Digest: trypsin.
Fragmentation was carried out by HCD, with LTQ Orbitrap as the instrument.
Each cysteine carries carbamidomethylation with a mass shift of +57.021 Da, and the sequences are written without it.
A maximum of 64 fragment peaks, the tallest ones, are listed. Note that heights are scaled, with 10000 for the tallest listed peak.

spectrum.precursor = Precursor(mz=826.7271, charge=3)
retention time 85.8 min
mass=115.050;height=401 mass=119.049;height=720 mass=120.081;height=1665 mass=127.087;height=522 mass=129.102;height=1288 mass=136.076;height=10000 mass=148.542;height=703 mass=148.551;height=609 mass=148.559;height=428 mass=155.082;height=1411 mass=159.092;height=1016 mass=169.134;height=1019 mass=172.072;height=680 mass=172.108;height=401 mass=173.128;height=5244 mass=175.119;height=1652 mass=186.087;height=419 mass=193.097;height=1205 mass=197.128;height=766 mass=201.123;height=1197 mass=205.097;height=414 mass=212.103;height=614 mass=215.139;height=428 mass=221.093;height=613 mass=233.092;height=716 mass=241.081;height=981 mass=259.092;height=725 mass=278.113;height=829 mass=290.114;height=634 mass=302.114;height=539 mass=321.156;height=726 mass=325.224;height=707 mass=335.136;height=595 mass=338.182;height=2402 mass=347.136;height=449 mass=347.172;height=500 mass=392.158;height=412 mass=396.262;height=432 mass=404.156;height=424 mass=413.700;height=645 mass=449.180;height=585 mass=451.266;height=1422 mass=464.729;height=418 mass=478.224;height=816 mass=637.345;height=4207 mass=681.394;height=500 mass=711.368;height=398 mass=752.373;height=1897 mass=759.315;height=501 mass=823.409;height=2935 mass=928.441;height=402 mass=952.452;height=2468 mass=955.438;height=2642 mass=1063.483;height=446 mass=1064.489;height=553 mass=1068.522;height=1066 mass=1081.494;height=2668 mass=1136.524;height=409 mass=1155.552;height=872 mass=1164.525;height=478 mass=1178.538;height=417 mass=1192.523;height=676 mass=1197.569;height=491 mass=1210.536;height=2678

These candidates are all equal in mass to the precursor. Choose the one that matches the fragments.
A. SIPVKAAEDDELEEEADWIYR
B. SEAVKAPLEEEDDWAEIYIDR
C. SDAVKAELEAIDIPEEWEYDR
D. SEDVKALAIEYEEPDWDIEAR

A.

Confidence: very strong
Assignments:
* 136.08 = imm Y
* 159.09 = imm W
* 169.13 = int PV-CO
* 173.13 = a2+
* 175.12 = y1+
* 197.13 = int PV
* 201.12 = b2+
* 241.08 = int EE-H2O
* 259.09 = int EE
* 302.11 = int DW
* 321.16 = y2-NH3+
* 325.22 = int PVK
* 338.18 = y2+
* 396.26 = int PVKA
* 451.27 = y3+
* 637.35 = y4+
* 752.37 = y5+
* 823.41 = y6+
* 952.45 = y7+
* 1063.48 = y8-H2O+
* 1064.49 = y8-H2O+ 13C
* 1081.49 = y8+
* 1155.55 = b11+
* 1192.52 = y9-H2O+
* 1210.54 = y9+